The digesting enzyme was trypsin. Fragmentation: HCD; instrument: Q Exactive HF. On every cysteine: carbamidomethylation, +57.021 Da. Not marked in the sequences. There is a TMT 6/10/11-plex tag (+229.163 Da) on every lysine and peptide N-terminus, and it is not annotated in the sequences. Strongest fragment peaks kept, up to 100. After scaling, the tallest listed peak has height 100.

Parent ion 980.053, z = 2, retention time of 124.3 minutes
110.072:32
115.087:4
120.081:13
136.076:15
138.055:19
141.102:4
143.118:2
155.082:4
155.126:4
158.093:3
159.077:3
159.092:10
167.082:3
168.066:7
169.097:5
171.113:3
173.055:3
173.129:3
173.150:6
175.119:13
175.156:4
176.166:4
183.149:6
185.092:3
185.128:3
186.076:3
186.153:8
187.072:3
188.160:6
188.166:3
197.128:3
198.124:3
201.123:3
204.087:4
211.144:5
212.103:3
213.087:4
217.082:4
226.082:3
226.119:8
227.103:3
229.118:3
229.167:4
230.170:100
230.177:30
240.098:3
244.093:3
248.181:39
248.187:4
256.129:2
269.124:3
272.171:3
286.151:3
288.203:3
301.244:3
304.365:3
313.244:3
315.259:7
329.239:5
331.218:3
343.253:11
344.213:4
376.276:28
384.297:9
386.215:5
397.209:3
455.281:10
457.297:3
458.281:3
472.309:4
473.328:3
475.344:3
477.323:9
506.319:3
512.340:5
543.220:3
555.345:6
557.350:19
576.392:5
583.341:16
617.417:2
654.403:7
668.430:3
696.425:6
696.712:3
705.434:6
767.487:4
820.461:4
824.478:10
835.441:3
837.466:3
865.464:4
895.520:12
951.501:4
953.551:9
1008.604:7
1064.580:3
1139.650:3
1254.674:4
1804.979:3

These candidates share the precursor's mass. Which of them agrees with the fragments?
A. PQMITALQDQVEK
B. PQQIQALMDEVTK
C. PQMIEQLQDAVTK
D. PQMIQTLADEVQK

B (PQQIQALMDEVTK). b and y ions that find a matching peak: 2 for A, 15 for B, 4 for C and 2 for D.

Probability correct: 99%
Peak assignments: 230.170 cleaved tag; 376.276 y1; 455.281 b2; 477.323 y2; 555.345 a3; 576.392 y3; 583.341 b3; 668.430 a4; 696.425 b4; 705.434 y4; 820.461 y5; 824.478 b5; 895.520 b6; 951.501 y6; 1008.604 b7; 1064.580 y7; 1139.650 b8; 1254.674 b9